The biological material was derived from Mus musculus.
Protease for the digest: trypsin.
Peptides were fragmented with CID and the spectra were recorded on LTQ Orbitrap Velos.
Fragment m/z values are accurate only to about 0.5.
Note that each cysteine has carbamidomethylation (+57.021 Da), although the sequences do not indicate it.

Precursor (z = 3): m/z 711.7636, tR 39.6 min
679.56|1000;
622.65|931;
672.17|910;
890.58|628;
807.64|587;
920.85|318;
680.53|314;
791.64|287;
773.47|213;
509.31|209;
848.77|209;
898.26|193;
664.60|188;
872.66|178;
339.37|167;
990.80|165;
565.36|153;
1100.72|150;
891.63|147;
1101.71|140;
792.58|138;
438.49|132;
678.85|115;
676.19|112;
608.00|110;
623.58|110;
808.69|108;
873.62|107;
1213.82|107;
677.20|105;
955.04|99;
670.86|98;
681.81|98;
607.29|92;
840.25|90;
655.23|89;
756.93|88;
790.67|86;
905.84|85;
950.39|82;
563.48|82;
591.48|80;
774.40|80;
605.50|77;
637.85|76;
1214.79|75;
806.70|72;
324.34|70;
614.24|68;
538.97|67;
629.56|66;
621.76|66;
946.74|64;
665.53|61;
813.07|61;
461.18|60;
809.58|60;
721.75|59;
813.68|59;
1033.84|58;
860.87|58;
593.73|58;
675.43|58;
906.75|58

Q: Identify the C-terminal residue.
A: Lysine, K.

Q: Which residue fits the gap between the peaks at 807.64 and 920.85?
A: The gap equals 113.21 and corresponds to leucine or isoleucine (L/I), which has a residue mass of 113.08.

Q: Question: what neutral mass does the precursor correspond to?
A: The value is 2132.269 Da, the product of (m/z − 1.00728) and 3.

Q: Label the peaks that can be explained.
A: {"y3 +LAK(+8)": 339.37, "y4 +V": 438.49, "y7 +GLA": 679.56, "y8 +Q": 807.64, "y9 +L": 920.85, "y10 +L": 1033.84, "y13²⁺ +VPI": 672.17, "y14²⁺ +V": 721.75, "y18²⁺": 950.39, "b5": 591.48, "b7 +TV": 791.64, "b8 +V": 890.58, "b10 +PI": 1100.72, "b11 +L": 1213.82, "b15²⁺": 813.07, "b16²⁺ +A": 848.77, "b17²⁺ +V": 898.26, "y6-NH3": 605.50, "b6-NH3": 675.43, "b7-H2O": 773.47, "b8-H2O": 872.66, "b12-H2O²⁺": 655.23, "y6 or y12²⁺": 622.65, "y7 M+1": 680.53, "b7-H2O M+1": 774.40, "b7 M+1": 792.58, "y8 M+1": 808.69, "b8-H2O M+1": 873.62, "b8 M+1": 891.63, "b11 M+1": 1214.79}

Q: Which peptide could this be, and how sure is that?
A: {"AYLDQTVVPILLQGLAVLAK(+8)": 0.99}

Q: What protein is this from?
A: Protein dpy-30 homolog (Dpy30, Q99LT0), residues 55 to 74.